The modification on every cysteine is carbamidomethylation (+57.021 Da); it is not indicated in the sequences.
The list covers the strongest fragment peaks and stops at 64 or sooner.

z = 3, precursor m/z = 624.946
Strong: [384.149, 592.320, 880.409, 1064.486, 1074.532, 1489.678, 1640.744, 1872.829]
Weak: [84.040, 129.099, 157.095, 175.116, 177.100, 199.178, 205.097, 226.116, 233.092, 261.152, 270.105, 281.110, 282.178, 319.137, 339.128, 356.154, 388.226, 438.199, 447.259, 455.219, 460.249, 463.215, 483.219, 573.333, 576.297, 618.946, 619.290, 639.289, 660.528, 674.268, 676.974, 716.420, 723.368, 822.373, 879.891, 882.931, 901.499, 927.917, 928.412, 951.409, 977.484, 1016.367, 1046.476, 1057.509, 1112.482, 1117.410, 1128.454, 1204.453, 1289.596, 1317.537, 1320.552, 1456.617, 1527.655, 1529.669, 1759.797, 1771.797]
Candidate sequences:
1) TMIACHDGYTFISDNK (90%)
PTMs: only the fixed ones; Chemical formula: C80H121N21O27S2; Calculated mass: 1871.8182 Da; Matched intensity: 26%; Bond coverage: 8 of 15; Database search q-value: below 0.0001; Measured neutral mass: 1871.816 Da
Annotated peaks: [(205.097, "a2+"), (233.092, "b2+"), (261.152, "y2+"), (463.215, "y4+"), (576.297, "y5+"), (618.946, "p-H2O+++"), (723.368, "y6+"), (1456.617, "y12+"), (1527.655, "y13+"), (1640.744, "y14+"), (1771.797, "y15+"), (1872.829, "p+")]

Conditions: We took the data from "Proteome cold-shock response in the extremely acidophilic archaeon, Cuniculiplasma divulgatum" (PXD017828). Sample origin: Cuniculiplasma divulgatum. Experimental condition: strain: S5 (JCM 30642T); material: cells; medium: modified DSMZ medium 88. The sample was digested using trypsin.